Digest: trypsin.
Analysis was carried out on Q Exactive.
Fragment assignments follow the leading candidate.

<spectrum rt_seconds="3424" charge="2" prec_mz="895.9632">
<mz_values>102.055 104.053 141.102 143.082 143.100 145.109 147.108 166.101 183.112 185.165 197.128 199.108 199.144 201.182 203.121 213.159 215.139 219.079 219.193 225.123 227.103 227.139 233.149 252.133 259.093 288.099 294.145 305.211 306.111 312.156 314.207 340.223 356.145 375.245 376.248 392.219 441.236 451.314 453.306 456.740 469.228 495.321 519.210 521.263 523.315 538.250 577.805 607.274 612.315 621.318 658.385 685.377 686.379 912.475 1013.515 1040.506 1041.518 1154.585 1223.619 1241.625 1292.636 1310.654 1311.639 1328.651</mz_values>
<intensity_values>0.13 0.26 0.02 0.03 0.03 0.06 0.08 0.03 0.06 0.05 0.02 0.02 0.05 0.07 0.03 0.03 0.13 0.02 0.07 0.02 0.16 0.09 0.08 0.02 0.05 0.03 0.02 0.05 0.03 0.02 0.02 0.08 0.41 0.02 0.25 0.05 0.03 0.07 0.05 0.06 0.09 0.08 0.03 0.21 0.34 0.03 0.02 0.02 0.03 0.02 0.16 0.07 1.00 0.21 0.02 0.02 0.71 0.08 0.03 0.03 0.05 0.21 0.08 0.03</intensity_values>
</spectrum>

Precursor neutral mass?
1789.912 Da, which is the difference m/z − 1.00728 multiplied by 2.

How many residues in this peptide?
A total of 13 residues.

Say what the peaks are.
y(2) 233.149
b(1) 376.248
b(2) 523.315
b(3) 686.379
b(5) 912.475
b(6) 1041.518
b(7) 1154.585
b(8) 1241.625
b(9) 1328.651
y(1)-H2O 102.055
y(2)-H2O 215.139
y(3)-H2O 314.207
b(8)-H2O 1223.619
b(9)-H2O 1310.654
a(2) 495.321
a(3) 658.385
a(6) 1013.515
internal VL-CO 185.165
internal PE-CO 199.108
internal VL 213.159
internal SM 219.079
internal PE 227.103
internal EE 259.093
internal SSM-H2O 288.099
internal SSM 306.111
internal PEE 356.145
internal PEEI 469.228
internal YPEE 519.210
imm(M) 104.053
intact tag 305.211

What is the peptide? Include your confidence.
[iTRAQ8plex]-AFYPEEISSMVLT
Confidence in the match: confident, 99%

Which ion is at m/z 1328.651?
The peak at m/z 1328.651 is assigned to b(9), which represents the first 9 residues (AFYPEEISS), charge 1+.

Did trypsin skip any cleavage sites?
Missed cleavages: none.